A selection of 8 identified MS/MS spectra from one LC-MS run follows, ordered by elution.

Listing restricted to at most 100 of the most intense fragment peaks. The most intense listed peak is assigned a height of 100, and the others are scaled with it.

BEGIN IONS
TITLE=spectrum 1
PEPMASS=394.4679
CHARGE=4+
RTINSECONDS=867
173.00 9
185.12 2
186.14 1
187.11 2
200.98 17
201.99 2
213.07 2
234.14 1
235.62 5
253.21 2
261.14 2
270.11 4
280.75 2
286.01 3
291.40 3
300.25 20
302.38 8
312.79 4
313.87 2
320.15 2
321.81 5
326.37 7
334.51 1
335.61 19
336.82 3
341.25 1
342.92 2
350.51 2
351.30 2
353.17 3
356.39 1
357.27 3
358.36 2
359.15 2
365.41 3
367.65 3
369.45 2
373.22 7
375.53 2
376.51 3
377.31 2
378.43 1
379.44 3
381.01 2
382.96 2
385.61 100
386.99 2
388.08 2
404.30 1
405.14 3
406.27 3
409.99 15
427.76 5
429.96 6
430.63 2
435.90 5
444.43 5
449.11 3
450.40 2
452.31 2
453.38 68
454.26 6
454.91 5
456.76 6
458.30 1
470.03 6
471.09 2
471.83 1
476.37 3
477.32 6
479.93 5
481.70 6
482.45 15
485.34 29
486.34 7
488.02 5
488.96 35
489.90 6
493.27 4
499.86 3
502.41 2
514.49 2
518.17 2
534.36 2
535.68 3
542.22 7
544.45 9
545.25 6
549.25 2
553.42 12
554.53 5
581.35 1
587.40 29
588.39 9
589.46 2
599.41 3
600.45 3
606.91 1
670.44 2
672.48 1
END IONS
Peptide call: LRAEEASLRDSLSK (very high)
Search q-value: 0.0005 | Taxon: Rattus norvegicus | Measured neutral mass: 1573.842 Da
Peak labels: y8²⁺ at 453.38; y9²⁺ at 488.96; b5²⁺ at 300.25; b6²⁺ at 335.61; y7²⁺ at 409.99; y10²⁺ at 553.42; y10-H2O²⁺ at 544.45; b2 at 270.11; b5 at 599.41

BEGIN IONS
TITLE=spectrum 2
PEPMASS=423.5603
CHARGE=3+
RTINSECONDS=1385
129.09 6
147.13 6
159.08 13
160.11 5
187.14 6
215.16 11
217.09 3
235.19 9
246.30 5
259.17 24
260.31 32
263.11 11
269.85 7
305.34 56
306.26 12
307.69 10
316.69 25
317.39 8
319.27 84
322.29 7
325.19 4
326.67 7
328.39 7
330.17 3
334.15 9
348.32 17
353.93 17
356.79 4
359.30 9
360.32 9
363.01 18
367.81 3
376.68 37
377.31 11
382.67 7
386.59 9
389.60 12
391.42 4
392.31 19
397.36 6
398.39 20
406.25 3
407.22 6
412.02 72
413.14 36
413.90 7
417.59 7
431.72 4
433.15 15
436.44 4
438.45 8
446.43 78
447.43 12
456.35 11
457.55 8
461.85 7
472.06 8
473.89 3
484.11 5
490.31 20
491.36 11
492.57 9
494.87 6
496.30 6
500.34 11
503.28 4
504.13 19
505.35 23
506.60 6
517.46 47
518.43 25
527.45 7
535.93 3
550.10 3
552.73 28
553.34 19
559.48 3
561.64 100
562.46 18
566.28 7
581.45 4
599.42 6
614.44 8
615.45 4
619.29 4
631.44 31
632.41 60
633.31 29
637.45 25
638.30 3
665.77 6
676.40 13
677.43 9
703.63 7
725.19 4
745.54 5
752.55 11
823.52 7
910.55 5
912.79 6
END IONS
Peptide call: FDRFADASVLK (very high)
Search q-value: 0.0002 | Measured neutral mass: 1267.659 Da
Peak labels: y10²⁺ at 561.64; b5²⁺ at 319.27; y4 at 446.43; b7²⁺ at 412.02; y6 at 632.41; y5 at 517.46; b6²⁺ at 376.68; y2 at 260.31; y6+i at 633.31; b5 at 637.45; y6²⁺ at 316.69; y5²⁺ at 259.17; b9²⁺ at 505.35; y9²⁺ at 504.13; y4+i at 447.43; b2 at 263.11; b6 at 752.55; y3 at 359.30; a2 at 235.19; b7 at 823.52; y7 at 703.63; b4 at 566.28; y1 at 147.13; b8 at 910.55; b5+i at 638.30

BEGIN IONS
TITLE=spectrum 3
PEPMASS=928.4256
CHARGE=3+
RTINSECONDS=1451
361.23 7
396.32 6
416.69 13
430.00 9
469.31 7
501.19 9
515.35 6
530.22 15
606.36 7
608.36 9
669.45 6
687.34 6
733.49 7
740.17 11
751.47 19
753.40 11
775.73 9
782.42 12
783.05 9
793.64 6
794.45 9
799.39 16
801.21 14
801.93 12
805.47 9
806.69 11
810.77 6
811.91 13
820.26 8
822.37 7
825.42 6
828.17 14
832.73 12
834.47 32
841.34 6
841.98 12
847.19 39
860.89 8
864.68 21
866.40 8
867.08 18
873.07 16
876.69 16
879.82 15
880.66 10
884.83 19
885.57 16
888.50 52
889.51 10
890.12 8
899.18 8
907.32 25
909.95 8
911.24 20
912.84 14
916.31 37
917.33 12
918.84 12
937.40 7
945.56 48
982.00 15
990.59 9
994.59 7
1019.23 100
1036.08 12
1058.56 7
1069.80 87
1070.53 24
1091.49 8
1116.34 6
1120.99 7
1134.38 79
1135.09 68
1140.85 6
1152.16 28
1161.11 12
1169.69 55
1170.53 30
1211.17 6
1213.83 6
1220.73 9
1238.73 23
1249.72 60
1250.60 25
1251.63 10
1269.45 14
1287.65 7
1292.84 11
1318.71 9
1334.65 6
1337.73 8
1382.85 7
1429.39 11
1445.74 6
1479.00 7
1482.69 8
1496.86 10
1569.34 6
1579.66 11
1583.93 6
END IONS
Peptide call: VSVC(cam)AETFNPDEEEDNDPRVVHPK (very high)
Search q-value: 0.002 | Taxon: Rattus norvegicus | Measured neutral mass: 2782.255 Da
Peak labels: y17²⁺ at 1019.23; y18²⁺ at 1069.80; y19²⁺ at 1134.38; y21²⁺ at 1249.72; y20²⁺ at 1169.69; y15²⁺ at 888.50; y16²⁺ at 945.56; y13²⁺ at 782.42; b16²⁺ at 918.84; y7 at 832.73; b13²⁺ at 740.17; b16-H2O²⁺ at 909.95; y11-H2O at 1287.65

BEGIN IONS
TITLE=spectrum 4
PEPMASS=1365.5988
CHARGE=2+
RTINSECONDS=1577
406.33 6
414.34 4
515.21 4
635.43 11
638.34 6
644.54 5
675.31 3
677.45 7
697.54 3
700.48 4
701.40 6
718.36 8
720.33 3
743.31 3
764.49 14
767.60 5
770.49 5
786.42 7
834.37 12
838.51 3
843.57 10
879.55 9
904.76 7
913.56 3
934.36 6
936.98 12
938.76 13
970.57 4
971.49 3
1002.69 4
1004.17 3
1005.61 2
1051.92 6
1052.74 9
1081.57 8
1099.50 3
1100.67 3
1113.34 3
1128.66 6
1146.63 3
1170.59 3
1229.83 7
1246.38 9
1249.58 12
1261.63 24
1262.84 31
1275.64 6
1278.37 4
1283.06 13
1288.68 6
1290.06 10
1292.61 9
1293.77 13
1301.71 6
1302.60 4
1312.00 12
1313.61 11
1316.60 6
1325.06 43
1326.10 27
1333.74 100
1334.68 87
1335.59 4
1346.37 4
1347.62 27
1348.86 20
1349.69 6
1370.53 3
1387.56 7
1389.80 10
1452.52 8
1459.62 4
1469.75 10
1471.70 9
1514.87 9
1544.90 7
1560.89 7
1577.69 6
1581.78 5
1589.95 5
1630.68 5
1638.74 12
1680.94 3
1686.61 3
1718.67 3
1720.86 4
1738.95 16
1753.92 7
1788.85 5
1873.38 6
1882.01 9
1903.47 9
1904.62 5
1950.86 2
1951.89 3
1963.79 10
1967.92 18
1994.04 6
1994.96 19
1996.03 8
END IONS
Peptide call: NC(cam)M(ox)LTTLC(cam)C(cam)GKNPLGDDEASATASK (high)
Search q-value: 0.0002 | Taxon: Rattus norvegicus | Measured neutral mass: 2729.183 Da
Peak labels: y13 at 1261.63; y8 at 764.49; y7 at 635.43; b12 at 1469.75; y9 at 879.55; b24²⁺ at 1292.61; b12-NH3 at 1452.52; y16 at 1560.89; y19 at 1994.04; y4 at 406.33; y17 at 1720.86; b9 at 1170.59; b6-NH3 at 720.33; y12-H2O at 1146.63

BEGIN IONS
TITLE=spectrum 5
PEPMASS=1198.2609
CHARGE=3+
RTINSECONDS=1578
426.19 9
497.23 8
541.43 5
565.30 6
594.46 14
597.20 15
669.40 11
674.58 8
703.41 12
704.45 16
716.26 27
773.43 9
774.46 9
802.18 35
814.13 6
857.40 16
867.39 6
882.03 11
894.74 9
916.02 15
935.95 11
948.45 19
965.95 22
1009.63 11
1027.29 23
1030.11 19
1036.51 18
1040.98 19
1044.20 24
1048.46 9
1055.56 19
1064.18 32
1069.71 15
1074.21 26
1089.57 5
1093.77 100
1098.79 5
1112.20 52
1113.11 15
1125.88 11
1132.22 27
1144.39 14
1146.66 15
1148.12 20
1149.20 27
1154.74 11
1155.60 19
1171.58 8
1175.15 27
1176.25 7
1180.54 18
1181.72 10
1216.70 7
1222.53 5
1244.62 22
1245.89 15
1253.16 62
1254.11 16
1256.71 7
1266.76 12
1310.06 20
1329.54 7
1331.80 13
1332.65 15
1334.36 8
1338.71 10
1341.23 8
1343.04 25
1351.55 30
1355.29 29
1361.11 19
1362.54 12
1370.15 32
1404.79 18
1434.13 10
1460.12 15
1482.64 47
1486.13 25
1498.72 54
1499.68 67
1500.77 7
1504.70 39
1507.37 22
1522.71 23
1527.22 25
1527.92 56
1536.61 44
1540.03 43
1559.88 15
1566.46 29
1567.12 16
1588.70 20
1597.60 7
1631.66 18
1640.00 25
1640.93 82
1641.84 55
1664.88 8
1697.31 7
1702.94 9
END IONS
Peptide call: SLDGAAAAESTDRSPRPTSAPAIAQSQVMEGPGAPAK (high)
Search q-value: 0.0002 | Taxon: Rattus norvegicus | Measured neutral mass: 3591.761 Da
Peak labels: b34³⁺ at 1093.77; b30²⁺ at 1498.72; b23²⁺ at 1112.20; y31²⁺ at 1540.03; y30²⁺ at 1504.70; b34²⁺ at 1640.00; b31²⁺ at 1527.22; y26²⁺ or b27-H2O²⁺ at 1310.06; b22²⁺ at 1055.56; y27²⁺ at 1361.11; y9 at 857.40; y7 at 597.20; b14 at 1332.65; b19²⁺ at 935.95; b29²⁺ at 1434.13; b5-H2O or y5-NH3 at 426.19; b17-H2O at 1664.88; b6-H2O at 497.23; y12 at 1171.58; y35²⁺ at 1697.31; b12 at 1089.57

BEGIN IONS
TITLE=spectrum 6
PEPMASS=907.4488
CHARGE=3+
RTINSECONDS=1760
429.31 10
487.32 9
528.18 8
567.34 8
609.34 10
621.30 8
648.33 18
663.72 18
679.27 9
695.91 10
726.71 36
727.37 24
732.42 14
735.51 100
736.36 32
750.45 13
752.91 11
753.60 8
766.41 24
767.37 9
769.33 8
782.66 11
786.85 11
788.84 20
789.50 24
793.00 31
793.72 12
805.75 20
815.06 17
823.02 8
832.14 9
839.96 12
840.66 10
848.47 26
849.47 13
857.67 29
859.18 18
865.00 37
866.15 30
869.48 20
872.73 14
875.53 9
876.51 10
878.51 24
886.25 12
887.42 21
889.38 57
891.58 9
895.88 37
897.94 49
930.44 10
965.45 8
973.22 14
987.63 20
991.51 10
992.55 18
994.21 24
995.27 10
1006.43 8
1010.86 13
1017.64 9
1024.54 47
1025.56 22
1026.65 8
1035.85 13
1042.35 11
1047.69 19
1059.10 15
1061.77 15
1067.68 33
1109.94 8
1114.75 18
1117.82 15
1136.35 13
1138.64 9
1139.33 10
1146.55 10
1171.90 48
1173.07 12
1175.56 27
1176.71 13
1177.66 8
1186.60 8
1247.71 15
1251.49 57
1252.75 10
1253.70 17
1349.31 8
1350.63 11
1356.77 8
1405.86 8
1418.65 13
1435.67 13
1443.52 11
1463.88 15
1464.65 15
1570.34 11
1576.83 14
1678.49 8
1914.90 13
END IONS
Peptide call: SYKGGPGSAVSPYPSFNPSSDVAALHK (high)
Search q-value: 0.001 | Taxon: Rattus norvegicus | Measured neutral mass: 2719.325 Da
Peak labels: y14²⁺ at 735.51; b13 at 1251.49; y24²⁺ at 1171.90; y10 at 1024.54; y19²⁺ at 994.21; y10+i at 1025.56; b10-NH3 at 887.42; y22²⁺ at 1114.75; b15 at 1435.67; b21²⁺ at 1042.35; b11 at 991.51; y11 at 1138.64; y7 at 753.60; y6-NH3 at 621.30; y10-H2O at 1006.43

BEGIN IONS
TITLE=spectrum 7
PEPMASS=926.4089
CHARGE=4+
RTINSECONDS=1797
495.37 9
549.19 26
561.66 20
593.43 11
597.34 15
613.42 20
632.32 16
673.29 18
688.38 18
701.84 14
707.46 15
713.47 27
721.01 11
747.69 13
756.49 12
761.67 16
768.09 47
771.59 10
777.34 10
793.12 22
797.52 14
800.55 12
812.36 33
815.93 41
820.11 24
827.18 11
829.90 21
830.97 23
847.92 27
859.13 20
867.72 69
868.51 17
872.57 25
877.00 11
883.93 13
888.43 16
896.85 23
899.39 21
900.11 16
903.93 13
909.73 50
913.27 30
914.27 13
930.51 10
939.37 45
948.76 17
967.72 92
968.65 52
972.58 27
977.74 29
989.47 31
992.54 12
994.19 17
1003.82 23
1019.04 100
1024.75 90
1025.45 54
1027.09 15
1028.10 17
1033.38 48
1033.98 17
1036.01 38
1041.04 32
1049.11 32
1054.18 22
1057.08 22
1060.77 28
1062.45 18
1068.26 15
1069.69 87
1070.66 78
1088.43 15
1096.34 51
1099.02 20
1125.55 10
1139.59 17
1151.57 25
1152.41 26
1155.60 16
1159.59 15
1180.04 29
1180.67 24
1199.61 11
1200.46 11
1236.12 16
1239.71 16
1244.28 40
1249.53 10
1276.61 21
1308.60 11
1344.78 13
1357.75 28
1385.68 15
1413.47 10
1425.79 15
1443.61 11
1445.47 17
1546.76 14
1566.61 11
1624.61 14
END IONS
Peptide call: QGSGSSQPMEVQEGYGFGTDDPYSSAEPHVSGMKR (high)
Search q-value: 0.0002 | Measured neutral mass: 3701.606 Da
Peak labels: y18²⁺ at 967.72; y28³⁺ at 1024.75; y20²⁺ at 1069.69; y30³⁺ at 1096.34; y21³⁺ at 768.09; y17²⁺ at 939.37; y23²⁺ at 1244.28; y19²⁺ at 1041.04; b10 at 989.47; y25²⁺ at 1357.75; b7 at 632.32; b11 at 1088.43

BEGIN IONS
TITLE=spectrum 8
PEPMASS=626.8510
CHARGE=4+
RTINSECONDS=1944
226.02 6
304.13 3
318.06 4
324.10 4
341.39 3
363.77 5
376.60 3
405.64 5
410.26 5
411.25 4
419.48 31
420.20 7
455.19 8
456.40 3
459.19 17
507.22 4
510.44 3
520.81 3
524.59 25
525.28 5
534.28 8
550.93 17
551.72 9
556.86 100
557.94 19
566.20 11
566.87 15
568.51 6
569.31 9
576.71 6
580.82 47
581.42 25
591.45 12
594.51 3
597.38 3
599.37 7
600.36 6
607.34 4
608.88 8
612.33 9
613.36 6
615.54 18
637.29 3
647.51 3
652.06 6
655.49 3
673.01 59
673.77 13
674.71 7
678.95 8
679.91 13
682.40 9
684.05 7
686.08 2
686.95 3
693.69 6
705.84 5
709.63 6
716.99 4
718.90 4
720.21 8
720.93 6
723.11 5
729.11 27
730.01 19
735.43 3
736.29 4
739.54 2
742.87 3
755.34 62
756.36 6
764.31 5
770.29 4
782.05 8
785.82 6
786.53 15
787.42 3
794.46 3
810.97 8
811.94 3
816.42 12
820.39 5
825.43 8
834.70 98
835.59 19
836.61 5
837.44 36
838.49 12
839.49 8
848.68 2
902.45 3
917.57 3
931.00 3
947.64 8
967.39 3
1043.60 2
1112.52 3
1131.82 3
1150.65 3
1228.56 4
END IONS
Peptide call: RPGTLSPQPLLSPQDPAALSFRR (very high)
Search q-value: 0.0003 | Taxon: Rattus norvegicus | Measured neutral mass: 2503.375 Da
Peak labels: y15³⁺ at 556.86; y15²⁺ at 834.70; y12²⁺ or b13²⁺ at 673.01; b11²⁺ at 580.82; b8 at 837.44; b8²⁺ at 419.48; b10²⁺ or y14³⁺ at 524.59; b12-H2O²⁺ at 615.54; b8+i at 838.49; b6 at 612.33; b5 at 525.28; b15²⁺ at 794.46

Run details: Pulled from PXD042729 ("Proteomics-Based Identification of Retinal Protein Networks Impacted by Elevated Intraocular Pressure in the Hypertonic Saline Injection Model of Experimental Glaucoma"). The biological material was derived from Rattus norvegicus. Peptides were produced with trypsin as the protease. Mass spectrometer used: LTQ Orbitrap Velos. MS2 resolution: low (0.5 m/z tolerance).